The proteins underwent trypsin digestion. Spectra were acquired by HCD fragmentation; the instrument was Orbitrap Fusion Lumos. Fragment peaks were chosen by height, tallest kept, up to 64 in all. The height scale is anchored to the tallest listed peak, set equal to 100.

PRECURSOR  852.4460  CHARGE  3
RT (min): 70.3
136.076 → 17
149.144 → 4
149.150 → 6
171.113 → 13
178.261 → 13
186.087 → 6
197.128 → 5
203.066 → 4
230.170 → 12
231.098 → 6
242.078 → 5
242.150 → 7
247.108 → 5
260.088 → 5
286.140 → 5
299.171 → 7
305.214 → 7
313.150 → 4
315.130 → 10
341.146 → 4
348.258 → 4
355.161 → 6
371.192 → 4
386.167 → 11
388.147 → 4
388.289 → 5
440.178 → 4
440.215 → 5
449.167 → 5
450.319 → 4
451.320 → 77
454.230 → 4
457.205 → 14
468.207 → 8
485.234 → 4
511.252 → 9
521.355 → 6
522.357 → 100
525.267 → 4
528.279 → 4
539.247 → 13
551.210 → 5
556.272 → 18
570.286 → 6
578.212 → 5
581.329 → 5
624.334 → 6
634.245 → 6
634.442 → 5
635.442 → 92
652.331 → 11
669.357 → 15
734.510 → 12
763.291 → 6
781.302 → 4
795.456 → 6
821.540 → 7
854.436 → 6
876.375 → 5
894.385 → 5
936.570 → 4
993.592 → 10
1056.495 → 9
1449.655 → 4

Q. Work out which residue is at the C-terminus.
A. K, lysine.

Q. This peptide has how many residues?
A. Residues: 22.

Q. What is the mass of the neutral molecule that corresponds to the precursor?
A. Neutral mass = 3 × (m/z − 1.00728) = 2554.316 Da.

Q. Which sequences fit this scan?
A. VAAENAIGQSDYTEIGDSVLAK[+304.2071]
Chance of being right: 99%

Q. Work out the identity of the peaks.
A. {"136.076": "imm. Y", "171.113": "b2", "186.087": "int NA", "203.066": "int SD", "231.098": "int TE", "242.078": "int GDS-H2O", "242.150": "b3", "260.088": "int GDS", "286.140": "int IGD", "299.171": "int NAI", "305.214": "whole tag", "315.130": "int AEN", "371.192": "b4", "386.167": "int AAEN", "388.147": "int GQSD", "451.320": "y1", "468.207": "b5-NH3", "485.234": "b5", "522.357": "y2", "528.279": "a6", "539.247": "b6-NH3", "556.272": "b6", "635.442": "y3", "652.331": "b7-NH3", "669.357": "b7", "734.510": "y4", "821.540": "y5", "854.436": "b9", "936.570": "y6", "993.592": "y7", "1056.495": "b11", "1449.655": "b14"}

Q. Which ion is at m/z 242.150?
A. m/z 242.150, ion b3, the first 3 residues (VAA), charge 1+.

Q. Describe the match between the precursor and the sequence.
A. The calculated m/z equals 852.4435; accordingly, the error equals +2.9 ppm.